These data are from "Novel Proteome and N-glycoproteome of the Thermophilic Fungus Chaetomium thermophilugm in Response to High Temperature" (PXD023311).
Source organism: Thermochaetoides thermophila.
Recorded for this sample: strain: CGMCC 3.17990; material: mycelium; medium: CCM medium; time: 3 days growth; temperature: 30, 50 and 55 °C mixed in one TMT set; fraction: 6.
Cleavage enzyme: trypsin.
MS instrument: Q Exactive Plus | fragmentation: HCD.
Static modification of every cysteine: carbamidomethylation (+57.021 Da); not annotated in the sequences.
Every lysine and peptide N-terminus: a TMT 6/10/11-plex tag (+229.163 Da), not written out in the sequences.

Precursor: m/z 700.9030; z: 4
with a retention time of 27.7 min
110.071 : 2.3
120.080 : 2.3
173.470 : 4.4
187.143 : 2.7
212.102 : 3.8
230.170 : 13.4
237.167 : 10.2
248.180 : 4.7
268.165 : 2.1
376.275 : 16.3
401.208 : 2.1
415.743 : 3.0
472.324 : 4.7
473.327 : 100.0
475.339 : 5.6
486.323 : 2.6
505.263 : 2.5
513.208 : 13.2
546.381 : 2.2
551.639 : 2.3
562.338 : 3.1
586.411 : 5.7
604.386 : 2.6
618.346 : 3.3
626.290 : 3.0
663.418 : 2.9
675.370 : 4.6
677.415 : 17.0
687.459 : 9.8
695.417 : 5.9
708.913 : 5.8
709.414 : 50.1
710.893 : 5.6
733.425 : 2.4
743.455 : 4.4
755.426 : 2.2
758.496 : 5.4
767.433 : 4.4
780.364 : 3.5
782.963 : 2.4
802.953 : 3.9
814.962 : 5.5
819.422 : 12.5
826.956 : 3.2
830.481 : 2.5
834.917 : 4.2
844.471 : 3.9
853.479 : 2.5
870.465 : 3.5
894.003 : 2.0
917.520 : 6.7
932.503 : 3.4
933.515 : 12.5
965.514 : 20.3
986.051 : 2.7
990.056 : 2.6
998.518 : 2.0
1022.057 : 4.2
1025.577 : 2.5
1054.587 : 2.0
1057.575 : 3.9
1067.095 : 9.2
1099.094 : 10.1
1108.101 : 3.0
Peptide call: M[Oxidation]AGLGSGLQKPNWDLATLPK
Assignment confidence: confident
Next best: none
Mods: oxidation on M1
Formula: C118[13C]12H213N28[15N]3O34S
Precursor mass error: -3.4 ppm
Cleavages seen: 13 of 19
Organism: Chaetomium thermophilum
Order not fixed by the main ion series: M1-G3, S6-G7, Q9-K10, P11-N12, W13-D14
Fragment annotation: 376.275 is y1 +K, 473.327 is y2 +P, 237.167 is y2²⁺, 586.411 is y3 +L, 687.459 is y4 +T, 758.496 is y5 +A, 505.263 is b3 +M[Oxidation]AG, 618.346 is b4 +L, 675.370 is b5 +G, 819.422 is b7 +SG, 932.503 is b8 +L, 709.414 is b10²⁺ +QK, 814.962 is b12²⁺ +PN, 965.514 is b14²⁺ +WD, 1022.057 is b15²⁺ +L, 1057.575 is b16²⁺ +A, 1108.101 is b17²⁺ +T, 755.426 is b7-CH4SO, 1099.094 is b17-H2O²⁺, 212.102 is int PN, 486.323 is int QK, 513.208 is int PNWD, 626.290 is int PNWDL, 230.170 is intact tag